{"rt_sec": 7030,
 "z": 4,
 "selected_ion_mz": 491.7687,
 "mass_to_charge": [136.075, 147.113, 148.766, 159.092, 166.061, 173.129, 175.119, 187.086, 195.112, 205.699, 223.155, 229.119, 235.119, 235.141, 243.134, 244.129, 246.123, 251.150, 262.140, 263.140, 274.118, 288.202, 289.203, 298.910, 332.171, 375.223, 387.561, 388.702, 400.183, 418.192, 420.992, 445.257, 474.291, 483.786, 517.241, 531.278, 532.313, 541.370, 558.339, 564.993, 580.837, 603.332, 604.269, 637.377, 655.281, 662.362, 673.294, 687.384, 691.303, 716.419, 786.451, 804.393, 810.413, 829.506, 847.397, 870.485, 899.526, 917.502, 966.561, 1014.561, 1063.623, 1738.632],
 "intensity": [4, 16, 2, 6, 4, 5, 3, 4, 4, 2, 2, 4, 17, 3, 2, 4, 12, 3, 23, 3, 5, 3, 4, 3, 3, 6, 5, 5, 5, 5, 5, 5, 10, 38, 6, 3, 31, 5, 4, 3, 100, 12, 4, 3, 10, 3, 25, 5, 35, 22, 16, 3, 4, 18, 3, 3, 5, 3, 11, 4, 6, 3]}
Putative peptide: SWKDSSLPPHILEVIDK
Estimated confidence: very strong
Not ruled out: none
Chemical formula: C90H142N22O27
Precursor error: +2.1 ppm
Explained intensity: 79%
From protein: Probable ATP-dependent RNA helicase DDX23 (DDX23, Q9BUQ8)
Protein's organism: Homo sapiens
Precursor neutral mass: 1963.046 Da
Order taken from the database: S1-W2, K3-D4
What each peak is:
y1 147.113
immonium W 159.092
PP internal 195.112
HI-CO internal 223.155
EV internal 229.119
PH internal 235.119
LE internal 243.134
y2-H2O 244.129
a2 246.123
HI internal 251.150
y2 262.140
b2 274.118
PPH internal 332.171
y3 375.223
y10³⁺ 387.561
KDSS internal 418.192
LPPH internal 445.257
y4 474.291
y8²⁺ 483.786
b4 517.241
y9²⁺ 532.313
PPHIL internal 558.339
y10²⁺ 580.837
y5 603.332
b5 604.269
y11²⁺ 637.377
b6-H2O 673.294
PPHILE internal 687.384
b6 691.303
y6 716.419
b7 804.393
y7 829.506
y8 966.561
y9 1063.623

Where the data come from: Origin (species): Homo sapiens. Sample details: strain: HEK293T; material: cells. Proteins were cut into peptides with trypsin. Fragmentation type: HCD.